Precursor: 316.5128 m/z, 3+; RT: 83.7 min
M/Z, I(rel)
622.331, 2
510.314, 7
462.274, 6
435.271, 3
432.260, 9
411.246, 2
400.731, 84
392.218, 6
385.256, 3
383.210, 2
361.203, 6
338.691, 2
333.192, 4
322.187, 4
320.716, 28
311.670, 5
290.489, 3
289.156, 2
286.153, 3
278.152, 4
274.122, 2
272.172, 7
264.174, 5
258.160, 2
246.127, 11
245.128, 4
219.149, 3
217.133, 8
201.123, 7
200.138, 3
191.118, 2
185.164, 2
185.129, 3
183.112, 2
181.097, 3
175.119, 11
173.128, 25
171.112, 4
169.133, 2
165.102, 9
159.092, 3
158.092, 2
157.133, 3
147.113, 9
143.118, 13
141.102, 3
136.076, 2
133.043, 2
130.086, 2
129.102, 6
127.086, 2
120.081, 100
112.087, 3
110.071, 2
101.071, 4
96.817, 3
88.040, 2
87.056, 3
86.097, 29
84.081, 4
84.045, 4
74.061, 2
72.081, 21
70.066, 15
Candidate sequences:
1. FC[+57.0215]IVRPR [99%]
Elemental formula: C42H70N14O9S | Calculated mass: 946.5171 Da | Precursor mass error: -0.5 ppm | Backbone bonds with an ion: 5 of 6 | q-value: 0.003 | Neutral mass: 946.517 Da | Stretches of unproven order: V4-R5
Identified fragments: [(120.081, "Imm-F"), (400.731, "y6(2+)"), (86.097, "Imm-L/I"), (320.716, "y5(2+)"), (72.081, "Imm-V"), (70.066, "Imm-P"), (175.119, "y1"), (246.127, "int C[+57.0215]I-CO"), (510.314, "y4-NH3"), (272.172, "y2"), (392.218, "y6-NH3(2+)"), (264.174, "y4(2+)"), (112.087, "Imm-R-NH3"), (274.122, "int C[+57.0215]I"), (411.246, "y3-NH3"), (133.043, "Imm-C(cam)"), (158.092, "y1-NH3")]

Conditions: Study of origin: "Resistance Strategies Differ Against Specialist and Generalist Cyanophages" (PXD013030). Conditions of this sample: organism: Synechococcus; treatment: uninfected. Cleavage enzyme: trypsin. Peptides were fragmented with HCD and the spectra were recorded on Q Exactive.